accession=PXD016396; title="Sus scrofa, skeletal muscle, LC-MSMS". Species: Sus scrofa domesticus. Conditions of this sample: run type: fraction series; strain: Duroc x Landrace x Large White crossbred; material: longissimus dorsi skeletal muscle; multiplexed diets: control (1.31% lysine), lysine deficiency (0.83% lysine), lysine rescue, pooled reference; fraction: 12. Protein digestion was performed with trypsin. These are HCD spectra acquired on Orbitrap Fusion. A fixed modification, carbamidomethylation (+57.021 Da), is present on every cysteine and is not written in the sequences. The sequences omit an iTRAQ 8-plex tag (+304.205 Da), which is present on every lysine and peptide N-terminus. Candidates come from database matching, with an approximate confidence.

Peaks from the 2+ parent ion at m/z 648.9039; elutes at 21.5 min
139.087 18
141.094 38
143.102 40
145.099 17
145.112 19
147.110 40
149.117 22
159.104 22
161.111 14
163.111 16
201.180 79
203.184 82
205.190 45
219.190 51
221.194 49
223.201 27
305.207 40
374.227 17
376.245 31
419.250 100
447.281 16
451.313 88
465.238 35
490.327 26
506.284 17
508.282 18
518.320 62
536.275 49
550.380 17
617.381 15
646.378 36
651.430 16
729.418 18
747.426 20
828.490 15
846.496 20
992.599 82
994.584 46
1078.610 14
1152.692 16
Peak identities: y1 +K at 451.313; b1 +A at 376.245; b2 +A at 447.281; b3 +A at 518.320; b4 +V at 617.381; b6 +QT at 846.496; b6-H2O at 828.490; a3 at 490.327; whole tag at 305.207
Call: AAAVQTK
Match confidence: 0.95
Other contenders: n/a
Mods: only the fixed ones; Molecular formula: C43[13C]14H101N15[15N]2O16; Monoisotopic mass: 1295.8023 Da; Share of listed intensity explained: 22%; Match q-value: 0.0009; Specificity: one end was not made by the enzyme; Residues whose order the peaks leave open: Q5-T6